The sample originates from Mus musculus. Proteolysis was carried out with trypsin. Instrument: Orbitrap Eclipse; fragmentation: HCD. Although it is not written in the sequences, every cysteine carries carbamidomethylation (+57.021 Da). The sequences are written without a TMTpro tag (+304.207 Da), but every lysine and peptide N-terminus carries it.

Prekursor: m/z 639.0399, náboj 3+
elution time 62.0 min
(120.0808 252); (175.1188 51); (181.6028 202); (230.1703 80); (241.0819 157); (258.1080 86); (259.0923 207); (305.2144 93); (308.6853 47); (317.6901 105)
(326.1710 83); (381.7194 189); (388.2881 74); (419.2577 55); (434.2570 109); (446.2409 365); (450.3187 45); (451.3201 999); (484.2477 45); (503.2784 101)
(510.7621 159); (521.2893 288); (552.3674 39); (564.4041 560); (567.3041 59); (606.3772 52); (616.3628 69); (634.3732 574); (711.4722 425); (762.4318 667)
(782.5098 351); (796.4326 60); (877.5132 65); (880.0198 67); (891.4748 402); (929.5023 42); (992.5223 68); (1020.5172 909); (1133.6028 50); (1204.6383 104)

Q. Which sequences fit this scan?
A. ESLQEEIAFLK (confidence 99%)

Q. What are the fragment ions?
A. 451.3201 y1+; 564.4041 y2+; 711.4722 y3+; 782.5098 y4+; 434.2570 b1+; 521.2893 b2+; 634.3732 b3+; 762.4318 b4+; 891.4748 b5+; 1020.5172 b6+; 1133.6028 b7+; 1204.6383 b8+; 503.2784 b2-H2O+; 616.3628 b3-H2O+; 606.3772 a3+; 992.5223 a6+; 241.0819 internal-EE-H2O; 258.1080 internal-QE; 259.0923 internal-EE; 120.0808 immonium F; 305.2144 intact tag

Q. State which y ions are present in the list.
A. y1, y2, y3 and y4.

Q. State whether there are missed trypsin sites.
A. Zero missed sites.

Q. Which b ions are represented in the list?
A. b1, b2, b3, b4, b5, b6, b7 and b8.

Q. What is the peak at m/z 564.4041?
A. m/z 564.4041 is identified as y2+, representing the last 2 residues (LK), charge 1+.